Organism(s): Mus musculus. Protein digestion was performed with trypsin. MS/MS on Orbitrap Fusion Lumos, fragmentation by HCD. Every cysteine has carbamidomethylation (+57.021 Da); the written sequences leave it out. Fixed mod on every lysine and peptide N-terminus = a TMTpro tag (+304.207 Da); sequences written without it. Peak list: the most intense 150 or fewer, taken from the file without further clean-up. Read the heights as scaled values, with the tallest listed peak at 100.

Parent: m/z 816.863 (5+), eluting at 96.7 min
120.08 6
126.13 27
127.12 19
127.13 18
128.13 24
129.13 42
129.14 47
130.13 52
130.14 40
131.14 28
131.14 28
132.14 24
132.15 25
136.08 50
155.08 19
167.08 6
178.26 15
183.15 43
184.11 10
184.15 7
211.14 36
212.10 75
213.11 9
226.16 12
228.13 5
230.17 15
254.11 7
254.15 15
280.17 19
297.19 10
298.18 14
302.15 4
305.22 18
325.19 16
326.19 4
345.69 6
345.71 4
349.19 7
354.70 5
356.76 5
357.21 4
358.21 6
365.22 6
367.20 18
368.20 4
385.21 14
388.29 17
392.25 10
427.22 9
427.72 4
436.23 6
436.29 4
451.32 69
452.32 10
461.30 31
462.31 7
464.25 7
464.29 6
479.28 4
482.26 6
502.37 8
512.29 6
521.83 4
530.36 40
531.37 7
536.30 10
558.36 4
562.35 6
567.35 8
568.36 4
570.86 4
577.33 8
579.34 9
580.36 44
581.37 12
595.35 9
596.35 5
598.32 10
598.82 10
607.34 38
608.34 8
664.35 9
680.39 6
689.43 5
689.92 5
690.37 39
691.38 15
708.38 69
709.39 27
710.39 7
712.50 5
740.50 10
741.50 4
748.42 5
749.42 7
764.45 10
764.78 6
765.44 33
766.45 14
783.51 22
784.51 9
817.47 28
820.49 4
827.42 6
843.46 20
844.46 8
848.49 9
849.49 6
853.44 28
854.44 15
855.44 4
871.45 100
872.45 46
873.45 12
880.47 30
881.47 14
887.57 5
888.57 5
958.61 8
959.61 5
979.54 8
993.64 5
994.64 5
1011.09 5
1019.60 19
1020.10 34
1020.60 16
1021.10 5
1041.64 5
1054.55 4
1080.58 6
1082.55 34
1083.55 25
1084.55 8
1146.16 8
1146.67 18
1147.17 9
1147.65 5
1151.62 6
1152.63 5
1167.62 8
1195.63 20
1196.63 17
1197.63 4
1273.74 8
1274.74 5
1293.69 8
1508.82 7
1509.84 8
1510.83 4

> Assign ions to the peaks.
m/z 451.32: y1 +K
m/z 580.36: y2 +E
m/z 765.44: y4 +GQ
m/z 880.47: y5 +D
m/z 979.54: y6 +V
m/z 1080.58: y7 +T
m/z 1151.62: y8 +A
m/z 1508.82: y11 +PIF
m/z 1019.60: y13^2 +PK
m/z 1146.16: y16^2 +PGV
m/z 764.45: y16^3
m/z 392.25: b1 +S
m/z 479.28: b2 +S
m/z 536.30: b3 +G
m/z 607.34: b4 +A
m/z 708.38: b5 +T
m/z 871.45: b6 +Y
m/z 1082.55: b8 +PN
m/z 1195.63: b9 +I
m/z 562.35: y2-H2O
m/z 345.71: y3-H2O^2
m/z 748.42: y4-NH3
m/z 1011.09: y13-NH3^2
m/z 690.37: b5-H2O
m/z 853.44: b6-H2O
m/z 579.34: a4
m/z 680.39: a5
m/z 843.46: a6
m/z 1054.55: a8
m/z 155.08: internal PG
m/z 183.15: internal IP-CO
m/z 184.11: internal PN-CO
m/z 211.14: internal IP
m/z 212.10: internal PN
m/z 228.13: internal NI
m/z 254.15: internal PGV
m/z 280.17: internal PLS-H2O
m/z 298.18: internal PLS
m/z 325.19: internal PNI
m/z 358.21: internal PIF
m/z 365.22: internal PLPG
m/z 385.21: internal PLSS
m/z 464.29: internal PLPGV
m/z 482.26: internal PLSSP
m/z 502.37: internal PK-CO
m/z 530.36: internal PK
m/z 595.35: internal PLSSPL
m/z 740.50: internal PKPI
m/z 783.51: internal PGVPK
m/z 887.57: internal PKPIF
m/z 958.61: internal PKPIFA
m/z 120.08: Imm-F
m/z 136.08: Imm-Y
m/z 305.22: whole tag
m/z 126.13: reporter ion
m/z 127.12: reporter ion
m/z 127.13: reporter ion
m/z 128.13: reporter ion
m/z 129.13: reporter ion
m/z 129.14: reporter ion
m/z 130.13: reporter ion
m/z 130.14: reporter ion
m/z 131.14: reporter ion
m/z 131.14: reporter ion
m/z 132.14: reporter ion
m/z 132.15: reporter ion
m/z 184.15: internal IP-CO M+1
m/z 213.11: internal PN M+1
m/z 326.19: internal PNI M+1
m/z 452.32: y1 M+1
m/z 531.37: internal PK M+1
m/z 581.37: y2 M+1
m/z 596.35: internal PLSSPL M+1
m/z 608.34: b4 M+1
m/z 691.38: b5-H2O M+1
m/z 709.39: b5 M+1
m/z 710.39: b5 M+2
m/z 741.50: internal PKPI M+1
m/z 764.78: y16^3 M+1
m/z 766.45: y4 M+1
m/z 784.51: internal PGVPK M+1
m/z 844.46: a6 M+1
m/z 854.44: b6-H2O M+1
m/z 855.44: b6-H2O M+2
m/z 872.45: b6 M+1
m/z 873.45: b6 M+2
m/z 881.47: y5 M+1
m/z 888.57: internal PKPIF M+1
m/z 959.61: internal PKPIFA M+1
m/z 1020.10: y13^2 M+1
m/z 1020.60: y13^2 M+2
m/z 1021.10: y13^2 M+3
m/z 1083.55: b8 M+1
m/z 1084.55: b8 M+2
m/z 1146.67: y16^2 M+1
m/z 1147.17: y16^2 M+2
m/z 1152.63: y8 M+1
m/z 1196.63: b9 M+1
m/z 1197.63: b9 M+2

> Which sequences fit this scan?
SSGATYPNIPLSSPLPGVPKPIFATVDGQEK, probability 99%

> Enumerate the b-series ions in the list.
b1, b2, b3, b4, b5, b6, b8 and b9.

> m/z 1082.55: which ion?
m/z 1082.55, ion b8, the first 8 residues (SSGATYPN), charge 1+.